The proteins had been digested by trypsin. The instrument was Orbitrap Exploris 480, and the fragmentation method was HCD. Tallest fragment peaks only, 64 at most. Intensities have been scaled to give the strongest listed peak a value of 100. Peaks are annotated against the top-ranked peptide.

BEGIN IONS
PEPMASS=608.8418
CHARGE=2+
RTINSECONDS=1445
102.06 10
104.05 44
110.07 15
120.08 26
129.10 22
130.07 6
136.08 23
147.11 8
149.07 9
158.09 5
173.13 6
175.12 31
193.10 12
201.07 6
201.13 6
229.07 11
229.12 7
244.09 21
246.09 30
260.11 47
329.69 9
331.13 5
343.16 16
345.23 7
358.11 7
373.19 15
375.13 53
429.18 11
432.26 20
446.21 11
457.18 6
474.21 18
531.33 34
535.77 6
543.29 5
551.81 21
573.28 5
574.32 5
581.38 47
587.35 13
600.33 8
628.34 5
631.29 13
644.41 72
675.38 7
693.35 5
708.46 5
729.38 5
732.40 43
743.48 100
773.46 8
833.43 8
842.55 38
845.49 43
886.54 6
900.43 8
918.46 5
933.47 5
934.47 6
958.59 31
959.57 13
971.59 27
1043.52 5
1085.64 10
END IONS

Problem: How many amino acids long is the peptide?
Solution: Length: 11 residues.

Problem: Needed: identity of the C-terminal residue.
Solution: The residue is arginine (R).

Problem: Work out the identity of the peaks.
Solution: [(175.12, "y1"), (345.23, "y3"), (432.26, "y4"), (531.33, "y5"), (644.41, "y6"), (743.48, "y7"), (842.55, "y8"), (971.59, "y9"), (1085.64, "y10"), (246.09, "b2"), (375.13, "b3"), (474.21, "b4"), (158.09, "y1-NH3"), (229.07, "b2-NH3"), (358.11, "b3-NH3"), (457.18, "b4-NH3"), (446.21, "a4"), (600.33, "p-NH3(2+)"), (201.13, "int EV-CO"), (229.12, "int EV"), (244.09, "int NE"), (343.16, "int NEV"), (102.06, "imm E"), (104.05, "imm M")]

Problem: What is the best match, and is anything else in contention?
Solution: MNEVVIVSAVR (0.99)

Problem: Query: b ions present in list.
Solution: b2, b3 and b4.

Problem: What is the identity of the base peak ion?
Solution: That's y7 at m/z 743.48, in other words the last 7 residues (VIVSAVR), charge 1+.

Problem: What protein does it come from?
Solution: Acetyl-CoA acetyltransferase (DEACI_1120, A0A8S0XVR6), residues 1 to 11.